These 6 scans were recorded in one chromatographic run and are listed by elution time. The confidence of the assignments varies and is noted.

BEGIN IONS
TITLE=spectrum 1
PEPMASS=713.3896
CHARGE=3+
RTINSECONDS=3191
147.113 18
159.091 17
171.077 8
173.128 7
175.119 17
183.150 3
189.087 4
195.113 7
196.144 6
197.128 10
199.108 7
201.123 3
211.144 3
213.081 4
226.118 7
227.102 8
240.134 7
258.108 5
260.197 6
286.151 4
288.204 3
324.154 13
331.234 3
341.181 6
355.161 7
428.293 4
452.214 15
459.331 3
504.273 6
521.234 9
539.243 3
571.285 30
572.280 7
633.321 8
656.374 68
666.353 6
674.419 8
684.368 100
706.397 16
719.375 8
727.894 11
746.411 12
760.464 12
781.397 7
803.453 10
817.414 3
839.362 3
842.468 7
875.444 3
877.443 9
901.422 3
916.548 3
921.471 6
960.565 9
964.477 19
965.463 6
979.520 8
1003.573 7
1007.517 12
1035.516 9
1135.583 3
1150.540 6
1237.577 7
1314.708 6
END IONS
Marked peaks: {"147.113": "y1+", "260.197": "y2+", "331.234": "y3+", "674.419": "y6+", "803.453": "y7+", "916.548": "y8+", "1003.573": "y9+", "727.894": "y13++", "286.151": "b2+", "571.285": "b5+", "684.368": "b6+", "1007.517": "b9+", "1135.583": "b10+", "719.375": "y13-NH3++", "666.353": "b6-H2O+", "656.374": "a6+", "979.520": "a9+", "324.154": "internal-PPE", "355.161": "internal-PEQ", "452.214": "internal-PPEQ", "539.243": "internal-PPEQS"}
Match: EREVGIPPEQSLETAK(carb)AIK
How sure: fair

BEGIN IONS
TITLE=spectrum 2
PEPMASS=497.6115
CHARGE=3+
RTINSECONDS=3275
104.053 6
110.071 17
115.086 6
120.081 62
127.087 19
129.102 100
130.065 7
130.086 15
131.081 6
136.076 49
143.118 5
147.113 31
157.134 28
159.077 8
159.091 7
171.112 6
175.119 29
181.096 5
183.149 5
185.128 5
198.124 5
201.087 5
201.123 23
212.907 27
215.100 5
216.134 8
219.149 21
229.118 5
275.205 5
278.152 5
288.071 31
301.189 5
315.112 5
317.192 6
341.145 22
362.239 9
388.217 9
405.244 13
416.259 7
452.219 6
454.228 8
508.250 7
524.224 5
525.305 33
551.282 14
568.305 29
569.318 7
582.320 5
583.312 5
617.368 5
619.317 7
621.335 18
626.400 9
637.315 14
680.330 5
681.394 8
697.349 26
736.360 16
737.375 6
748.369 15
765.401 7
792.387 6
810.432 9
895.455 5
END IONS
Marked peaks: {"147.113": "y1+", "405.244": "y3+", "568.305": "y4+", "681.394": "y5+", "229.118": "b2+", "583.312": "b5+", "697.349": "b6+", "810.432": "b7+", "129.102": "y1-H2O+", "130.086": "y1-NH3+", "301.189": "y2-NH3+", "388.217": "y3-NH3+", "551.282": "y4-NH3+", "680.330": "b6-NH3+", "201.123": "a2+", "341.145": "internal-PEN", "454.228": "internal-PENL", "136.076": "immonium Y"}
Match: DLKPENLLYSK(carb)K
How sure: good
Monoisotopic mass: 1489.8140 Da
Precursor error: -0.9 ppm
From protein: non-specific serine/threonine protein kinase (DPMN_005434, A0A9D4MQ90)
Taxon: Dreissena polymorpha
Residues the ladder does not order: D1-L2, K3-E5, S10-K11

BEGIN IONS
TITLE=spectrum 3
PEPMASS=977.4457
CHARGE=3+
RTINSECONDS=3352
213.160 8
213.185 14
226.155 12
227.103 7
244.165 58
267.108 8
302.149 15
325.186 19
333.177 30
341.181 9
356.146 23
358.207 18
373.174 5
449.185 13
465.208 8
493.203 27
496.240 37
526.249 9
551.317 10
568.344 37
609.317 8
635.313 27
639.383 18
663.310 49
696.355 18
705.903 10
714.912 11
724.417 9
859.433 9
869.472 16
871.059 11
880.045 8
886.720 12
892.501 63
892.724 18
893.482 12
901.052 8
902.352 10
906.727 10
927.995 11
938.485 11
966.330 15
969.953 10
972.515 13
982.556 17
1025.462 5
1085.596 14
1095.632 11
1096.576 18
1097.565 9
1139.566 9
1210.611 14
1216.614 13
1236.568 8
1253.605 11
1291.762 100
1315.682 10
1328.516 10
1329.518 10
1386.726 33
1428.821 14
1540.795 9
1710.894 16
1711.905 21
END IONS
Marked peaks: no ion series assigned
Match: unknown

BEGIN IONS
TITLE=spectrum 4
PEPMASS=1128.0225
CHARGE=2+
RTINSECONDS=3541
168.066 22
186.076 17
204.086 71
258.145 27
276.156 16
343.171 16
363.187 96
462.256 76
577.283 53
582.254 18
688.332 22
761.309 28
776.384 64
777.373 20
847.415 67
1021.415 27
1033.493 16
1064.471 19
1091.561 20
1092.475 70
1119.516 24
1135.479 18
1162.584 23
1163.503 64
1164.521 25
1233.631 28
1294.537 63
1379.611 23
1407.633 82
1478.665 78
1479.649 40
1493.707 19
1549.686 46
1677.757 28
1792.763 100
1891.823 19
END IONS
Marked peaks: {"276.156": "y2+", "363.187": "y3+", "462.256": "y4+", "577.283": "y5+", "776.384": "y7+", "847.415": "y8+", "1091.561": "y10+", "1162.584": "y11+", "1233.631": "y12+", "1493.707": "y14+", "343.171": "b3+", "761.309": "b7+", "1021.415": "b9+", "1092.475": "b10+", "1163.503": "b11+", "582.254": "b11++", "1294.537": "b12+", "1407.633": "b13+", "1478.665": "b14+", "1549.686": "b15+", "1677.757": "b16+", "1792.763": "b17+", "1891.823": "b18+", "258.145": "y2-H2O+", "1064.471": "a10+"}
Match: ADRDESSPYAAMLAAQDVSEK as its M+1 isotope
How sure: firm
Monoisotopic mass: 2253.0219 Da
Residues the ladder does not order: A1-R3, D4-S7, P8-Y9, E20-K21

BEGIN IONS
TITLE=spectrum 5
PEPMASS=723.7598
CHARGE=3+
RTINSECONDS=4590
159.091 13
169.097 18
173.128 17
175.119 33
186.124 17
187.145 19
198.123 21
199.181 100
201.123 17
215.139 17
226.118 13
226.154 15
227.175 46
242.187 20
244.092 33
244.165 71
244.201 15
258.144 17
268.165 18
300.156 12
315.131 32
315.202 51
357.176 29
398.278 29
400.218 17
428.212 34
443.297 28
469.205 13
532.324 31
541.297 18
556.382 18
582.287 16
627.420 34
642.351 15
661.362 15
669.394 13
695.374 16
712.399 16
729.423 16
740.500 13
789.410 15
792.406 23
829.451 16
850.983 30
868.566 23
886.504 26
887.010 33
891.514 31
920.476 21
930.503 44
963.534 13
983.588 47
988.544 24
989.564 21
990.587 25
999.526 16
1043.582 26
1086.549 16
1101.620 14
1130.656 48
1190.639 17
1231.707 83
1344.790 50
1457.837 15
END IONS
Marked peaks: {"244.165": "y2+", "315.202": "y3+", "443.297": "y4+", "556.382": "y5+", "627.420": "y6+", "740.500": "y7+", "868.566": "y8+", "983.588": "y9+", "1130.656": "y10+", "1231.707": "y11+", "1344.790": "y12+", "850.983": "y16++", "886.504": "y17++", "227.175": "b2+", "398.278": "b3+", "712.399": "b7+", "963.534": "y18-NH3++", "226.154": "b4-H2O++", "695.374": "b7-NH3+", "642.351": "b12-H2O++", "199.181": "a2+", "169.097": "internal-AP", "187.145": "internal-LT-CO", "215.139": "internal-LT", "242.187": "internal-LK", "244.092": "internal-DQ", "300.156": "internal-GEI", "315.131": "internal-AGGE", "357.176": "internal-DQL", "428.212": "internal-DQLA", "887.010": "y17++ iso1"}
Match: ILK(carb)AGGEILTFDQLALKAPK
How sure: good
Monoisotopic mass: 2168.2569 Da
Precursor error: +0.3 ppm
From protein: Large ribosomal subunit protein uL15/eL18 domain-containing protein (DPMN_035853, A0A9D4MBF6)
Taxon: Dreissena polymorpha
Residues the ladder does not order: G5-E7, P19-K20

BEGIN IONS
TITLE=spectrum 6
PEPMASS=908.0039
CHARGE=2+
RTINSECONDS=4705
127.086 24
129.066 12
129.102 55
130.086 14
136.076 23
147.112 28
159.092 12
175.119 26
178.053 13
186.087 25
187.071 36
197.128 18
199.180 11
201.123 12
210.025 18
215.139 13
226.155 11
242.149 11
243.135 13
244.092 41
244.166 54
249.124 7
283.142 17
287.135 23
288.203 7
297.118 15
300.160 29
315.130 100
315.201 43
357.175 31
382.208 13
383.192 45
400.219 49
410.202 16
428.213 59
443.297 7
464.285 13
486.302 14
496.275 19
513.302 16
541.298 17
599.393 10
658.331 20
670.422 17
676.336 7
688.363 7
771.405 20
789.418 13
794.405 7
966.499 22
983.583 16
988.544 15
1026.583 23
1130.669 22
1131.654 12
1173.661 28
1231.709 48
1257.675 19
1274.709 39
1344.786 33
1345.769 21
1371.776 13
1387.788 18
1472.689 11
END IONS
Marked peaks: {"147.112": "y1+", "244.166": "y2+", "315.201": "y3+", "486.302": "y4+", "599.393": "y5+", "670.422": "y6+", "1026.583": "y9+", "1173.661": "y10+", "1274.709": "y11+", "1387.788": "y12+", "129.066": "b2+", "186.087": "b3+", "315.130": "b4+", "428.213": "b5+", "541.298": "b6+", "789.418": "b8+", "129.102": "y1-H2O+", "130.086": "y1-NH3+", "226.155": "y2-H2O+", "1257.675": "y11-NH3+", "297.118": "b4-H2O+", "410.202": "b5-H2O+", "771.405": "b8-H2O+", "287.135": "a4+", "400.219": "a5+", "513.302": "a6+", "187.071": "internal-GE", "197.128": "internal-LT-H2O", "215.139": "internal-LT", "242.149": "internal-QL", "243.135": "internal-EI", "244.092": "internal-DQ", "249.124": "internal-TF", "357.175": "internal-DQL"}
Match: AGGEILTFDQLALK(carb)APK
How sure: good
Monoisotopic mass: 1813.9938 Da
Precursor error: -0.3 ppm
From protein: Large ribosomal subunit protein uL15/eL18 domain-containing protein (DPMN_035853, A0A9D4MBF6)
Taxon: Dreissena polymorpha
Residues the ladder does not order: A1-G2, D9-L11

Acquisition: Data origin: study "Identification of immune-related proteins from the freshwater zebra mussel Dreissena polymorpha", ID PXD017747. The analysed material came from Dreissena polymorpha. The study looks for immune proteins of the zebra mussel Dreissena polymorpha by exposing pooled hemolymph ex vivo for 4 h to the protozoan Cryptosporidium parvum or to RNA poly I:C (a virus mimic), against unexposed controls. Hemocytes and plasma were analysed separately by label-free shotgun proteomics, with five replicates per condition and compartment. Proteins were proteolysed with trypsin. The spectra were recorded on Q Exactive HF.